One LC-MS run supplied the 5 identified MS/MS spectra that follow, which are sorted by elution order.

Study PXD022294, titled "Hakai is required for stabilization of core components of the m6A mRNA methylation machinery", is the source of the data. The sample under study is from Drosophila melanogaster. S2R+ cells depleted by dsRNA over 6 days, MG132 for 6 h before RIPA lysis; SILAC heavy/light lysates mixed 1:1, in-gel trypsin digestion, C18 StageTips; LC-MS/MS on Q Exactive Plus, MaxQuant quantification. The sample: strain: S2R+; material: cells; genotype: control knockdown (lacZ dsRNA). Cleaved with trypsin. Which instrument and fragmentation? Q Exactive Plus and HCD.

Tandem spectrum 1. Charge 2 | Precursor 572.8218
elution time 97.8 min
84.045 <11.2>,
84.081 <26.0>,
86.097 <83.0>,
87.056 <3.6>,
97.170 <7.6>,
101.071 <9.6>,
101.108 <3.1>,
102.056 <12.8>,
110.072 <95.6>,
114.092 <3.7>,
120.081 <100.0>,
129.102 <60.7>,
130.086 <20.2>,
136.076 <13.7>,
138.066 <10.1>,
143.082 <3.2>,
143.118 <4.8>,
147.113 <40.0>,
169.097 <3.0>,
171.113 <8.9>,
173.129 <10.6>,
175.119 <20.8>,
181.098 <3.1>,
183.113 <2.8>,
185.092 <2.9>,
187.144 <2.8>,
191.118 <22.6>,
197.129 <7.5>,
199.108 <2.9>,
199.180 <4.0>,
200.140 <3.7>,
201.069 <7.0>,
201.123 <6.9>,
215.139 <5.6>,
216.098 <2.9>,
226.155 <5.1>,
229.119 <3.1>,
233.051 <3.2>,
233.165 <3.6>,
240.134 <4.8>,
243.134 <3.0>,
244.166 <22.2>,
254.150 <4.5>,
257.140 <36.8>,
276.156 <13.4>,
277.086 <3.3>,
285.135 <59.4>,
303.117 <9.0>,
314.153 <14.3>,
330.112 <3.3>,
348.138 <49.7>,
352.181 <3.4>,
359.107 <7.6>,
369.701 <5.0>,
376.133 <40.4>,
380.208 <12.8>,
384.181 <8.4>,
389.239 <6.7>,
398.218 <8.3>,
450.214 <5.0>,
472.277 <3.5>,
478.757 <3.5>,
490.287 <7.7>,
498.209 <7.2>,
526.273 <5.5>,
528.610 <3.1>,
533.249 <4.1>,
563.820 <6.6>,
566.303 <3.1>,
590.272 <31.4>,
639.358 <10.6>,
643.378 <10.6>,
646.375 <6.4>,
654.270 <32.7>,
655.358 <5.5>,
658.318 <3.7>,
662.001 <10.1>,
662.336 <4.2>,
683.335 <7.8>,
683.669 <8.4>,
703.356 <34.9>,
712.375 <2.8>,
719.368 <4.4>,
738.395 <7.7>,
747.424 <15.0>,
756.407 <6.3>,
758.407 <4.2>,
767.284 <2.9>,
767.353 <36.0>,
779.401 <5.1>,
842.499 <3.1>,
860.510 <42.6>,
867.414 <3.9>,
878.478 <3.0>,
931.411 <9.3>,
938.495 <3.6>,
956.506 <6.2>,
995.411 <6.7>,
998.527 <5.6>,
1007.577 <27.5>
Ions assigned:
mz,ion
147.11,y1
276.16,y2
389.24,y3
490.29,y4
646.38,y6
747.42,y7
860.51,y8
1007.58,y9
285.14,b2
398.22,b3
655.36,b6
756.41,b7
998.53,b9
129.10,y1-H2O
130.09,y1-NH3
472.28,y4-H2O
842.50,y8-H2O
380.21,b3-H2O
738.40,b7-H2O
369.70,b7-H2O(2+)
257.14,a2
563.82,parent-H2O(2+)
173.13,VT-CO internal
183.11,VT-H2O internal
187.14,IT-CO internal
197.13,IT-H2O internal
201.12,VT internal
215.14,IT internal
243.13,LE internal
84.05,imm(E-H2O)
84.08,imm(K-NH3)
86.10,imm(L/I)
101.11,imm(K)
102.06,imm(E)
110.07,imm(H)
120.08,imm(F)
Candidates, best first:
#1 HFITGVTLEK, probability 99%
Apparently also in the isolation window: FC(+125.05)LGM(+15.99)M(+15.99)QR/2 at m/z 571.74, with y1 175.12, b2 376.13, y3 450.21, y5 654.27, y6 767.35, y7 995.41

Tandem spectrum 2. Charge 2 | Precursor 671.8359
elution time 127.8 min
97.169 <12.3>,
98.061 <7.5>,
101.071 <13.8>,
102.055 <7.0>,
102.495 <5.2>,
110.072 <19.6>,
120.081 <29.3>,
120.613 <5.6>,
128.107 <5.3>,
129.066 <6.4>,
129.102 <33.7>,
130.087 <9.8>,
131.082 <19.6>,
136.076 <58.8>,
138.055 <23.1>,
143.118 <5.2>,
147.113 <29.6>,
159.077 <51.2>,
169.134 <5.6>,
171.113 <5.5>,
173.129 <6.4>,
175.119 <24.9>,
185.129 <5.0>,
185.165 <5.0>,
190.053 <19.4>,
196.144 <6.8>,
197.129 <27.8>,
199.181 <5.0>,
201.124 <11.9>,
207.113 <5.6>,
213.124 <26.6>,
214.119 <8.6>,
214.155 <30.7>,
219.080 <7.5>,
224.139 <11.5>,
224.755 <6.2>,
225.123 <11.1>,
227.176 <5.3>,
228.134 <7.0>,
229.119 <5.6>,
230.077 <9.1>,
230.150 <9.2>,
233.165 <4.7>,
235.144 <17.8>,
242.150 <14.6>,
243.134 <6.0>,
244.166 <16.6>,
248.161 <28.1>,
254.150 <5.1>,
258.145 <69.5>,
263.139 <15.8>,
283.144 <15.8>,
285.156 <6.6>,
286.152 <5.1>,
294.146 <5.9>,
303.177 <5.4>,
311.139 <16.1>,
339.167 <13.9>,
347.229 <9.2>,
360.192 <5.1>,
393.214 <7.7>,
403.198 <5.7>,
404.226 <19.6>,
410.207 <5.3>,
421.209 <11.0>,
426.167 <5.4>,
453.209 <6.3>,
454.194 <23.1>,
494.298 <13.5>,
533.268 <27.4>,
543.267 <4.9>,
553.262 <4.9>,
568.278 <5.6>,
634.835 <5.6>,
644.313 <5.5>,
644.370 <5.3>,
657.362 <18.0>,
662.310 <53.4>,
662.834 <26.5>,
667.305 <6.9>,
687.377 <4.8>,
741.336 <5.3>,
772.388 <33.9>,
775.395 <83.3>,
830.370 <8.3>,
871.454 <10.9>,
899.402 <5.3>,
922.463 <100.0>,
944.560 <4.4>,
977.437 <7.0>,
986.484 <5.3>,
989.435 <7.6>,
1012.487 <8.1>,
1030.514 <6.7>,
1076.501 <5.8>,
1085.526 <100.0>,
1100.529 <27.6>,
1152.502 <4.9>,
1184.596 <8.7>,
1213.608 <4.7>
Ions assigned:
mz,ion
175.12,y1
303.18,y2
404.23,y3
533.27,y4
662.31,y5
775.40,y6
922.46,y7
1085.53,y8
543.27,y8(2+)
1184.60,y9
159.08,b2
258.15,b3
421.21,b4
568.28,b5
286.15,y2-NH3
403.20,b4-H2O
131.08,a2
230.15,a3
393.21,a4
662.83,parent-H2O(2+)
143.12,AV-CO internal
171.11,AV internal
225.12,LE-H2O internal
235.14,VY-CO internal
243.13,LE internal
263.14,VY internal
283.14,YF-CO internal
311.14,YF internal
410.21,VYF internal
553.26,YFLE internal
101.07,imm(Q)
102.06,imm(E)
120.08,imm(F)
136.08,imm(Y)
Candidates, best first:
#1 SAVYFLEETQR, probability 99%

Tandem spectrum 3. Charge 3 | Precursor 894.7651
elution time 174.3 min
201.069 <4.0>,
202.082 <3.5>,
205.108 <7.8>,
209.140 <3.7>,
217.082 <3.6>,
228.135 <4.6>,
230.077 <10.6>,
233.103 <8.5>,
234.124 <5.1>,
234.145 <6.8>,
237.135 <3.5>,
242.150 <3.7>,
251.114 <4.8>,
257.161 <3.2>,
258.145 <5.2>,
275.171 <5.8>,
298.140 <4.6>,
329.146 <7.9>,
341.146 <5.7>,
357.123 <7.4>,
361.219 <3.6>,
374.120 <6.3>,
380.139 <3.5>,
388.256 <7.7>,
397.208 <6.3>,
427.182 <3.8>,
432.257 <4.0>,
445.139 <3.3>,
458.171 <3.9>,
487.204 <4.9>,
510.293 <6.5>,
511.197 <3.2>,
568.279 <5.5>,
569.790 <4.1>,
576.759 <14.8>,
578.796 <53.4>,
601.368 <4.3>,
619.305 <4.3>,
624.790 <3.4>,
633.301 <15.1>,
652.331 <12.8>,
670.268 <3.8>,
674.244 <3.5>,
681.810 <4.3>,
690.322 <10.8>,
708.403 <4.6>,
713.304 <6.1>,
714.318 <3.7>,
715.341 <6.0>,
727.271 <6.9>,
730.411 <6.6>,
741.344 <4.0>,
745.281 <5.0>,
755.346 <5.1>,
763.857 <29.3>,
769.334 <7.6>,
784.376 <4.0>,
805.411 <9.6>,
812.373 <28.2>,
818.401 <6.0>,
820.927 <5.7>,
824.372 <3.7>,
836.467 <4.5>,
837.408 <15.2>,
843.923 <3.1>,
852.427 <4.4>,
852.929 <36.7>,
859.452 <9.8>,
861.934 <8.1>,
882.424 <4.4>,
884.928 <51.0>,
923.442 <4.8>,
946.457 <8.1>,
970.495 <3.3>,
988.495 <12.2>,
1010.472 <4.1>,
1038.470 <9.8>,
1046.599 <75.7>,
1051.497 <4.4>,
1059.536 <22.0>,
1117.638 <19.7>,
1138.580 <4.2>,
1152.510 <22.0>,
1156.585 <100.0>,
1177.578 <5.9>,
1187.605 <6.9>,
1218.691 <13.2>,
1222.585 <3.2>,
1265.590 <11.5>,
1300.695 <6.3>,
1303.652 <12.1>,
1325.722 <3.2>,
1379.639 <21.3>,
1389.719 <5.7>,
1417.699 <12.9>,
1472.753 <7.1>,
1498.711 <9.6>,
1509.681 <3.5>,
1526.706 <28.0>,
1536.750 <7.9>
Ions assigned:
mz,ion
275.17,y2
388.26,y3
601.37,y5
730.41,y6
859.45,y7
988.50,y8
1059.54,y9
1156.59,y10
578.80,y10(2+)
1303.65,y11
652.33,y11(2+)
1417.70,y12
1177.58,y19(2+)
230.08,b2
329.15,b3
713.30,b5
812.37,b6
1038.47,b8
1152.51,b9
576.76,b9(2+)
1265.59,b10
633.30,b10(2+)
1379.64,b11
690.32,b11(2+)
1526.71,b12
763.86,b12(2+)
257.16,y2-H2O
258.15,y2-NH3
1138.58,y10-H2O
569.79,y10-H2O(2+)
624.79,b10-NH3(2+)
681.81,b11-NH3(2+)
1509.68,b12-NH3
755.35,b12-NH3(2+)
202.08,a2
784.38,a6
1010.47,a8
1498.71,a12
228.14,NI internal
242.15,LQ internal
298.14,PAE internal
341.15,PEN internal
427.18,PAEE internal
670.27,PAEEEN internal
715.34,PENINF internal
Candidates, best first:
#1 NDVC(+125.05)RVPENINFPAEEENVLQK, probability 99%

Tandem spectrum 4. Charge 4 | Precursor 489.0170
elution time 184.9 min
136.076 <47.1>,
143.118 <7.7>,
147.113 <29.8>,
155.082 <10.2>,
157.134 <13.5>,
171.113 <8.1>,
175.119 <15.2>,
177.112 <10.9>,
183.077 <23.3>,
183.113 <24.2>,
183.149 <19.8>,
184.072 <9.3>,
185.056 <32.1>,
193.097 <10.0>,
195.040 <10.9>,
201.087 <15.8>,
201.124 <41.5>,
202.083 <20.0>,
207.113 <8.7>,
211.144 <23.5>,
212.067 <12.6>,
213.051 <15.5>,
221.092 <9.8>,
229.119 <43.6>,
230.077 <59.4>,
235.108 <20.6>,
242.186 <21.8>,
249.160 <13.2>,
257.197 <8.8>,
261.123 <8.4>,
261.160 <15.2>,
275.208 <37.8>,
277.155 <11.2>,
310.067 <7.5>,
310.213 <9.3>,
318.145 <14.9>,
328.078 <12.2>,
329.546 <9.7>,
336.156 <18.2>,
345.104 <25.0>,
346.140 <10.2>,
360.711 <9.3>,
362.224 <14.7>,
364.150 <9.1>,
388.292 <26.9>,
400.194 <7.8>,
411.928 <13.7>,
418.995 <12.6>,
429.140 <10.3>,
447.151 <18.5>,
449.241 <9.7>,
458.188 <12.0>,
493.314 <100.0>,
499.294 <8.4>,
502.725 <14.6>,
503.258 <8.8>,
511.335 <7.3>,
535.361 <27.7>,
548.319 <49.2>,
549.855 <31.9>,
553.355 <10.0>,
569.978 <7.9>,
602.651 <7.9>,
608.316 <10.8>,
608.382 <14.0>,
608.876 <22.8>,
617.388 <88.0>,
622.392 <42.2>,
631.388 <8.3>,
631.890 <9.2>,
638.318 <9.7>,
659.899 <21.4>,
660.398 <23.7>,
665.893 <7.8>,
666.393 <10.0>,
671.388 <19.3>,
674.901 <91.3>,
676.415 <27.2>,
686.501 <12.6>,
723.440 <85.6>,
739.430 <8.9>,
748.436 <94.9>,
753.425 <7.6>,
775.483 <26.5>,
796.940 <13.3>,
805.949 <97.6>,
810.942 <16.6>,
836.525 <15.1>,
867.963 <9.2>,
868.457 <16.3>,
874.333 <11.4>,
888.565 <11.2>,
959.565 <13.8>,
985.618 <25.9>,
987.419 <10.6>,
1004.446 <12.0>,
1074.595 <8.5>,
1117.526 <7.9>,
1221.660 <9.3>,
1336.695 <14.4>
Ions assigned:
mz,ion
147.11,y1
275.21,y2
388.29,y3
535.36,y4
622.39,y5
723.44,y6
362.22,y6(2+)
836.53,y7
553.36,y9(2+)
617.39,y10(2+)
411.93,y10(3+)
674.90,y11(2+)
748.44,y12(2+)
499.29,y12(3+)
805.95,y13(2+)
229.12,b2
458.19,b4
1004.45,b8
502.73,b8(2+)
1117.53,b9
257.20,y2-H2O
608.38,y10-H2O(2+)
608.88,y10-NH3(2+)
665.89,y11-H2O(2+)
666.39,y11-NH3(2+)
739.43,y12-H2O(2+)
796.94,y13-H2O(2+)
987.42,b8-NH3
201.12,a2
202.08,DN-CO internal
207.11,SF-CO internal
230.08,DN internal
235.11,SF internal
242.19,LK internal
261.16,FL internal
318.15,TSF-H2O internal
336.16,TSF internal
345.10,DND internal
400.19,DQR internal
449.24,LTSF internal
511.34,QRLL internal
Candidates, best first:
#1 IDNDFDQRLLTSFLKK, probability 99%

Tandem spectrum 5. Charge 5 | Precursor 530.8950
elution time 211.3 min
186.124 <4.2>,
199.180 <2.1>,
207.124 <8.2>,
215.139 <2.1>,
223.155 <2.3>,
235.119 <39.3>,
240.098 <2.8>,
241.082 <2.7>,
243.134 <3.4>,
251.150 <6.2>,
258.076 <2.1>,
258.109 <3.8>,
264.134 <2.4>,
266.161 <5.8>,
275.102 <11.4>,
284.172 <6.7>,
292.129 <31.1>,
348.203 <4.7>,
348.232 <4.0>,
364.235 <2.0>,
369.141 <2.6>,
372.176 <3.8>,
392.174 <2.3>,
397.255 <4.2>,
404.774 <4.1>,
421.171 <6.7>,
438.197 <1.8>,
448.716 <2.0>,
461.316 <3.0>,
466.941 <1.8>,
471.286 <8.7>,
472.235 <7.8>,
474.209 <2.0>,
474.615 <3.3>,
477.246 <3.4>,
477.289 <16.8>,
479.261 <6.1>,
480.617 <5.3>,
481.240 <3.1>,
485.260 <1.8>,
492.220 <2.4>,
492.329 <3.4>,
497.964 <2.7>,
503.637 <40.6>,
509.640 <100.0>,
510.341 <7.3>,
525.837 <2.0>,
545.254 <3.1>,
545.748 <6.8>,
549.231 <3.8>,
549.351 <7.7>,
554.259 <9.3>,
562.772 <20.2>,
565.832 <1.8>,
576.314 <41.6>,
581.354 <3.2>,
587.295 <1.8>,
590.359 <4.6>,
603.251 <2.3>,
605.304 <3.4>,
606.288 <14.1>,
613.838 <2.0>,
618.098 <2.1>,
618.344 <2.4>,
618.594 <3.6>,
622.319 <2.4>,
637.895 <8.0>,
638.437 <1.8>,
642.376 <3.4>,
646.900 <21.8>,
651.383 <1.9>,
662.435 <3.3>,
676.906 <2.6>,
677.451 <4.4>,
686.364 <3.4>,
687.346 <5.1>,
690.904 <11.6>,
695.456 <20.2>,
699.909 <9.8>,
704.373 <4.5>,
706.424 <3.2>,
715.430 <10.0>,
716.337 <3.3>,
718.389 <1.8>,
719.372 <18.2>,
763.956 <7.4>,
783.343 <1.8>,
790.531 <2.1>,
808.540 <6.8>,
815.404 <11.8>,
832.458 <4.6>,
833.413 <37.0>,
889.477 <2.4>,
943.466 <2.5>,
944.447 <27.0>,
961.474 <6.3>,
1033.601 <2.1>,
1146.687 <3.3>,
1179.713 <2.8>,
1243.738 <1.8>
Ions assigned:
mz,ion
284.17,y2
397.26,y3
510.34,y4
638.44,y5
695.46,y6
348.23,y6(2+)
808.54,y7
404.77,y7(2+)
461.32,y8(2+)
525.84,y9(2+)
1179.71,y10
590.36,y10(2+)
646.90,y11(2+)
715.43,y12(2+)
477.29,y12(3+)
763.96,y13(2+)
509.64,y13(3+)
292.13,b2
421.17,b3
549.23,b4
783.34,b6
392.17,b6(2+)
448.72,b7(2+)
562.77,b9(2+)
266.16,y2-H2O
492.33,y4-H2O
581.35,y10-H2O(2+)
637.90,y11-H2O(2+)
706.42,y12-H2O(2+)
275.10,b2-NH3
554.26,b9-NH3(2+)
264.13,a2
186.12,GK internal
207.12,PH-CO internal
215.14,LE-CO internal
223.16,HL-CO internal
235.12,PH internal
240.10,QE-H2O internal
243.13,LE internal
251.15,HL internal
258.11,QE internal
348.20,PHL internal
364.24,HLL internal
372.18,LEE internal
477.25,PHLE internal
479.26,HLLD internal
485.26,LEEL internal
492.22,EQPH internal
576.31,PHLLD internal
606.29,PHLEE internal
719.37,PHLEEL internal
Candidates, best first:
#1 YQEQPHLLDPHLEELLGKLLHK, probability 99%